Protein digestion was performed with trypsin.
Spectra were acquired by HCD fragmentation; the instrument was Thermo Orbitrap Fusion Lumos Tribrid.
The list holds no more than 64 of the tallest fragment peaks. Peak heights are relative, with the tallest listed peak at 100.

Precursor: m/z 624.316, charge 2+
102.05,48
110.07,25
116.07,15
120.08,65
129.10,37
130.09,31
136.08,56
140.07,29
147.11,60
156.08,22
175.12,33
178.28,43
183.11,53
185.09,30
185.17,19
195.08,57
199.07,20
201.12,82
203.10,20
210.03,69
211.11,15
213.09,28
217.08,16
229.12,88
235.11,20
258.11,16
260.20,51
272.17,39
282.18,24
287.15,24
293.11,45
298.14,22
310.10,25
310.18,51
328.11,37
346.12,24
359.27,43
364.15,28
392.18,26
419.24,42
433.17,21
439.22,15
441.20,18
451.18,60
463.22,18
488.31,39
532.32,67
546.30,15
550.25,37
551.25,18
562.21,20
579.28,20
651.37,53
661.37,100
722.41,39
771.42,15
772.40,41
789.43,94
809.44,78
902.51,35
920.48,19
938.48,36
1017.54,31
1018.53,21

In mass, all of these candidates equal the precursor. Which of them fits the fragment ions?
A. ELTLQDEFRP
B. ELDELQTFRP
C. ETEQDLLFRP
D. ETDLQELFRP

Answer: D
Totals of matched b and y ions: 3 for A, 3 for B, 5 for C and 9 for D.

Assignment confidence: firm
Fragment annotation:
y1+ +P: 116.07
y2+ +R: 272.17
y3+ +F: 419.24
y4+ +L: 532.32
y5+ +E: 661.37
y6+ +Q: 789.43
y7+ +L: 902.51
y8+ +D: 1017.54
b3+ +ETD: 346.12
y6-H2O+: 771.42
y6-NH3+: 772.40
b2-H2O+: 213.09
b3-H2O+: 328.11
b4-H2O+: 441.20
a1+: 102.05
a2+: 203.10
ELFR internal: 546.30
imm F: 120.08